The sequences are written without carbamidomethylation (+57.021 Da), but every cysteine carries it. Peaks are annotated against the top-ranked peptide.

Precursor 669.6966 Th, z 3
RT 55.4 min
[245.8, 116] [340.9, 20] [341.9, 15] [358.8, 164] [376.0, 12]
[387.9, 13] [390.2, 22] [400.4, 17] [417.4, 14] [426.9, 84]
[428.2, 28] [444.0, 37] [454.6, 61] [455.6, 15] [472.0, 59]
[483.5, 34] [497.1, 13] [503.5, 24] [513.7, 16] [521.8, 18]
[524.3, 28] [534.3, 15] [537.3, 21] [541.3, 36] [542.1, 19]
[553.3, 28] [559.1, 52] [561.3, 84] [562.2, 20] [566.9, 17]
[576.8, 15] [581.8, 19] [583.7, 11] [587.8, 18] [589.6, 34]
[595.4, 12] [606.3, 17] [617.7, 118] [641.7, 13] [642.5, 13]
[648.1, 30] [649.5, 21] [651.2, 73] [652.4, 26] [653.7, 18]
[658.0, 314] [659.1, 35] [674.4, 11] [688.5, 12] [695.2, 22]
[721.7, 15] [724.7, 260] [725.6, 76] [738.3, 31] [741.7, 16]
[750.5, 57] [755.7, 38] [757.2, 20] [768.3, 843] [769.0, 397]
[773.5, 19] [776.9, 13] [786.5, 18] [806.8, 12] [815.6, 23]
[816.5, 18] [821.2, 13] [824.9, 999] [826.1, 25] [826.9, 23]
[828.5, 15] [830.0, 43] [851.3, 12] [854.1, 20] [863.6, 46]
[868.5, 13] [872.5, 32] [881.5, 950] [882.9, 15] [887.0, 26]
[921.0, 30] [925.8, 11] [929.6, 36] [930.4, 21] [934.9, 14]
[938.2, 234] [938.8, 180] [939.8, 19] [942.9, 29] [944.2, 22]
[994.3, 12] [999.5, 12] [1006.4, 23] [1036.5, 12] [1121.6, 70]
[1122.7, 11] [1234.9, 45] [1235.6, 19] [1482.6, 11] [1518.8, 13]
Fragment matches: 1006.4 y9+, 503.5 y9++, 1121.6 y10+ +D, 561.3 y10++, 617.7 y11++ +L, 724.7 y13++ +TL, 768.3 y14++ +S, 824.9 y15++ +L, 881.5 y16++ +L, 938.2 y17++ +N, 245.8 b2+ +MN, 358.8 b3+ +L, 472.0 b4+ +L, 559.1 b5+ +S, 1122.7 y10+ 13C
Call: MNLLSTLLDNAAYNVARK
Assignment confidence: confident
Mods: none; Monoisotopic mass: 2006.0619 Da; Precursor error: +3.0 ppm; Explained intensity: 59%; Backbone bonds with an ion: 8 of 17; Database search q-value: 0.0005; Taxon: Trichococcus patagoniensis; Precursor neutral mass: 2006.068 Da; Residues the ladder does not order: T6-L7, N10-K18

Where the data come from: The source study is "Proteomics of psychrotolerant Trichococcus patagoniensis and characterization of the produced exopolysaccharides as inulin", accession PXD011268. Source species: Trichococcus patagoniensis. The sample: strain: DSM 18806T; material: cells; treatment: growth at 30 °C; extract: French press lysate, in-gel tryptic digest; fraction: gel slice a. The proteins underwent trypsin digestion. For these measurements the instrument was LTQ Orbitrap and fragmentation was done by CID. Fragment masses are of low resolution, good to about 0.5 m/z.